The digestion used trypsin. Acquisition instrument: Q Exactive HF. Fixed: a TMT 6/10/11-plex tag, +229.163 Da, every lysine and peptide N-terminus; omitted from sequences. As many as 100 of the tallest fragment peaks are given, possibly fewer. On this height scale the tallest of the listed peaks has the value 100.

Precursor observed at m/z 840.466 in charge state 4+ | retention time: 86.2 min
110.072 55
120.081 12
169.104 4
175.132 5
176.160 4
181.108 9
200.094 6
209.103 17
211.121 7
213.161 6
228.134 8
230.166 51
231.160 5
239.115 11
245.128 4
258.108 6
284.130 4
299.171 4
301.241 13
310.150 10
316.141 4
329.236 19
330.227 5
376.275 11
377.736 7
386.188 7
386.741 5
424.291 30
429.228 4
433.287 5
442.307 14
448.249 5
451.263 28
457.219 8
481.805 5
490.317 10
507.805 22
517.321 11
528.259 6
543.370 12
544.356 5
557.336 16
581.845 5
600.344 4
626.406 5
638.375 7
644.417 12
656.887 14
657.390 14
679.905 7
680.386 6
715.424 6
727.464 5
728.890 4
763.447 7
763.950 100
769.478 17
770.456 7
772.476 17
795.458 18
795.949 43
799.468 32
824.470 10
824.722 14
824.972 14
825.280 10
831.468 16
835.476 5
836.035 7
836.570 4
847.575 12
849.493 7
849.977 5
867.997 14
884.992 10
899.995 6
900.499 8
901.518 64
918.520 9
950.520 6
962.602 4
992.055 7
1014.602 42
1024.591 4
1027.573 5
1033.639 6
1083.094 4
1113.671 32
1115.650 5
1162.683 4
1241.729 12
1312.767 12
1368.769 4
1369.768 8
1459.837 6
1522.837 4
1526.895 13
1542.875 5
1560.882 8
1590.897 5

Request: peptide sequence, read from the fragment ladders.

Precursor m/z = 840.466, charge = 4+, neutral mass = 3357.835 Da.

y ions: C-terminus first, starting mass water plus a proton (19.018):
y1 376.275: +357.257 = K(+229.16)
y 490.317: +114.042 = tentatively N, or G + G
y 847.575: +357.258 = K(+229.16)
y 962.602: +115.027 = D
y 1033.639: +71.037 = A
y 1162.683: +129.044 = E
y 1590.897: +428.214 = residues left unassigned
Beyond the last y ion, up to the whole peptide (MH+): 1767.95 = residues left unassigned

With a proton (1.007) as the starting point, the b ladder from the N-terminus reads:
b1 329.236: +328.229 = V with the terminal +229.16
b3 543.370: +214.134 = a mass that would fit L/I + T
b4 644.417: +101.047 = T
b5 772.476: +128.059 = Q
b6 901.518: +129.042 = E
b7 1014.602: +113.084 = L/I
b8 1113.671: +99.069 = V
b9 1241.729: +128.058 = Q
b10 1312.767: +71.038 = A
b11 1459.837: +147.070 = F
b12 1560.882: +101.045 = T

Joining the ladders at b 1560.882 and y 1590.897: 208.07 = residues left unassigned

These steps get as far as V(214.134 Da)TQELVQAFT(208.07 Da)(428.214 Da)EADK(114.042 Da)K, leaving the gaps open. L stands for leucine or isoleucine, which have the same mass.

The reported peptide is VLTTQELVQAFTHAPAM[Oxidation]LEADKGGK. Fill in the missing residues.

Gap 214.134 -> LT (214.132)
Gap 208.07 -> HA (208.096)
Gap 428.214 -> PAM[Oxidation]L (428.209)
Gap 114.042 -> GG (114.043)
The whole peptide comes to 3357.857 Da, against 3357.835 measured.

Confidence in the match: very high
Assigned peaks: Imm-H = 110.072, Imm-F = 120.081, HA-28 internal = 181.108, HA internal = 209.103, TH-28 internal = 211.121, LV internal = 213.161, VQ internal = 228.134, TH internal = 239.115, QE internal = 258.108, VQA internal = 299.171, a1 = 301.241, THA internal = 310.150, b1 = 329.236, y1 = 376.275, y4^2 = 424.291, AFTH internal = 457.219, y5^2 = 481.805, y3 = 490.317, y6^2 = 517.321, b3 = 543.370, y7^2 = 581.845, b4-18 = 626.406, b4 = 644.417, y11-64^2 = 763.950, b5 = 772.476, y11^2 = 795.949, y12-64^2 = 799.468, precursor-64^4 = 824.470, precursor-64^4 isotope = 824.722, precursor-64^4 2nd isotope = 824.972, y12^2 = 831.468, y4 = 847.575, y13-64^2 = 867.997, b14^2 = 884.992, y13^2 = 899.995, y13^2 isotope = 900.499, b6 = 901.518, y14-64^2 = 918.520, y14^2 = 950.520, y5 = 962.602, b7 = 1014.602, y6 = 1033.639, b8 = 1113.671, y7 = 1162.683, b9 = 1241.729, b10 = 1312.767, b11 = 1459.837, y11-64 = 1526.895, b12-18 = 1542.875, b12 = 1560.882, y11 = 1590.897